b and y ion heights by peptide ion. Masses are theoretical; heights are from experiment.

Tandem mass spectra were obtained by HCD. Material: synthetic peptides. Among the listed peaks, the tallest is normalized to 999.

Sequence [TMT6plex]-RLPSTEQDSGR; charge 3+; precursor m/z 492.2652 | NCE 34
175.119	150	y1
193.639	60	b1++
232.140	30	y2
250.181	20	b2++
281.633	20	y5++
319.172	549	y3
342.224	20	b4++
386.271	20	b1
392.748	30	b5++
434.199	100	y4
457.269	110	b6++
488.720	20	y9++
521.298	80	b7++
562.258	130	y5
578.812	999	b8++
622.328	100	b9++
650.838	130	b10++
691.301	70	y6
792.348	50	y7
879.380	20	y8
976.433	30	y9

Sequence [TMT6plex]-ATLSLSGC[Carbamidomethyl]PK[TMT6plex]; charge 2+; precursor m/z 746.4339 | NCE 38
301.207	390	b1
376.276	140	y1
402.255	470	b2
473.328	999	y2
515.339	290	b3
602.371	410	b4
633.359	110	y3
690.381	230	y4
715.455	200	b5
777.413	330	y5
802.487	140	b6
859.509	90	b7
890.497	110	y6
977.529	170	y7
1019.539	160	b8
1090.613	70	y8
1191.661	90	y9

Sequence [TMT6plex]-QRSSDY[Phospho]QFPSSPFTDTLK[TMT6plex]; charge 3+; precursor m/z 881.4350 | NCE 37
120.081	250	immonium F
257.669	30	b2++
344.701	20	b4++
353.221	50	y4++
358.229	40	b1
376.276	719	y1
402.214	569	b5++
489.360	300	y2
514.330	80	b2
523.729	260	b6++
525.805	140	y7++
569.321	40	y8++
587.758	999	b7++
590.407	579	y3
601.362	30	b3
661.292	599	b8++
688.394	30	b4
705.434	410	y4
709.819	80	b9++
753.335	40	b10++
803.421	240	b5
806.482	519	y5
953.551	190	y6
1026.949	30	b15++
1046.451	50	b6
1050.603	470	y7
1137.635	80	y8
1174.509	160	b7
1224.667	100	y9
1321.720	170	y10
1468.788	20	y11
1592.694	20	b11

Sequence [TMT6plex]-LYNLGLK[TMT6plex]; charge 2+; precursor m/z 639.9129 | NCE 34
343.254	999	b1
376.276	669	y1
489.360	190	y2
506.318	470	b2
546.381	819	y3
620.361	539	b3
659.465	340	y4
733.445	400	b4
773.508	480	y5
790.466	230	b5
903.550	230	b6
936.572	669	y6

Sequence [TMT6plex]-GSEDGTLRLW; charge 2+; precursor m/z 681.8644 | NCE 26
205.097	70	y1
287.192	40	b1
318.181	80	y2
374.224	30	b2
503.266	90	b3
523.277	480	b8++
579.819	230	b9++
618.293	999	b4
675.315	50	b5
745.436	959	y6
776.362	160	b6
860.462	120	y7
889.446	90	b7
989.505	30	y8
1076.537	40	y9

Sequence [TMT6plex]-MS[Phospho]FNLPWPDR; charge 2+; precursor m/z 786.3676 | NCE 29
175.119	789	y1
361.211	250	b1
387.199	529	y3
528.209	170	b2
670.331	999	y5
783.415	240	y6
789.320	250	b4
897.458	150	y7
902.404	500	b5
1044.526	450	y8
1185.536	160	b7
1397.616	150	b9

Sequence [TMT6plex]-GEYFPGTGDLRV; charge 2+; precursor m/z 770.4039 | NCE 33
274.187	20	y2
287.192	40	b1
387.271	999	y3
416.234	130	b2
579.298	120	b3
711.864	70	b11++
726.366	250	b4
814.442	80	y8
880.440	10	b6
961.510	20	y9
981.488	10	b7
1124.573	30	y10
1153.536	220	b9

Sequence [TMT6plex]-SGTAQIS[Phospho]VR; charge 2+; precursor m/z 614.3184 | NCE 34
175.119	999	y1
274.187	639	y2
317.202	180	b1
374.224	80	b2
441.186	20	y3
475.271	160	b3
546.308	320	b4
674.367	609	b5
787.451	100	b6

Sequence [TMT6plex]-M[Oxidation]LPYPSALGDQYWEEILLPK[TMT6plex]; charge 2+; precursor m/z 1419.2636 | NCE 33
376.276	70	y1
377.206	130	b1
473.328	999	y2
490.290	150	b2
586.413	190	y3
699.497	90	y4
750.406	150	b4
812.581	30	y5
934.491	20	b6
1005.528	30	b7
1070.666	10	y7
1118.612	30	b8
1175.633	30	b9
1256.745	20	y8
1290.660	20	b10
1418.719	10	b11

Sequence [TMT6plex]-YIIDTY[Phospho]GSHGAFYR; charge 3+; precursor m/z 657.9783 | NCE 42
175.119	519	y1
338.182	110	y2
375.688	270	y6++
393.234	689	b1
419.204	30	y7++
447.714	30	y8++
485.251	120	y3
506.318	809	b2
556.288	160	y4
569.229	40	y9++
613.309	999	y5
619.402	290	b3
619.753	30	y10++
680.313	30	b9++
708.824	60	b10++
734.429	629	b4
744.342	30	b11++
750.368	170	y6
835.476	140	b5
837.400	100	y7
894.422	200	y8
1078.506	20	b6
1135.527	20	b7
1137.451	40	y9
1238.499	30	y10
1353.526	20	y11

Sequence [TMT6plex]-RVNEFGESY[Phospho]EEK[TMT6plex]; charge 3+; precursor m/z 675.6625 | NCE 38
193.639	140	b1++
300.195	230	b3++
364.716	609	b4++
376.276	789	y1
386.271	140	b1
438.250	350	b5++
466.761	380	b6++
482.715	120	y5++
485.340	50	b2
505.318	749	y2
531.282	999	b7++
574.799	400	b8++
599.383	60	b3
634.361	729	y3
696.313	110	b9++
728.425	160	b4
760.835	140	b10++
825.356	110	b11++
875.494	100	b5
877.391	240	y4
932.515	100	b6
964.423	350	y5
1061.558	150	b7
1150.487	130	y7
1297.555	70	y8

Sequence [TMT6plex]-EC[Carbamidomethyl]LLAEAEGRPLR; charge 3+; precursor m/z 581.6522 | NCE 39
175.119	999	y1
299.693	789	y5++
359.213	237	b1
385.256	486	y3
399.733	762	y7++
499.773	105	y9++
519.243	762	b2
556.315	131	y10++
632.328	959	b3
679.850	118	b10++
692.872	276	y12++
745.412	657	b4
784.919	263	b12++
798.458	158	y7
816.449	486	b5
945.491	276	b6
998.538	92	y9
1016.528	105	b7
1145.571	79	b8

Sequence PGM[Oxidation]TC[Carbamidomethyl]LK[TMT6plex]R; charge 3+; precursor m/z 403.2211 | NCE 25
155.081	80	b2
175.119	50	y1
302.117	20	b3
453.773	150	y5++
517.272	20	b7++
527.291	200	y6++
555.802	999	y7++

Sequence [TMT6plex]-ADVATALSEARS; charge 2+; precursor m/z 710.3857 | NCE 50
262.151	50	y2
301.207	200	b1
333.188	300	y3
416.234	999	b2
462.231	50	y4
515.303	340	b3
549.263	20	y5
586.340	320	b4
662.347	10	y6
687.387	220	b5
733.384	20	y7
758.425	150	b6
834.432	10	y8
871.509	20	b7
905.469	20	y9
1004.537	40	y10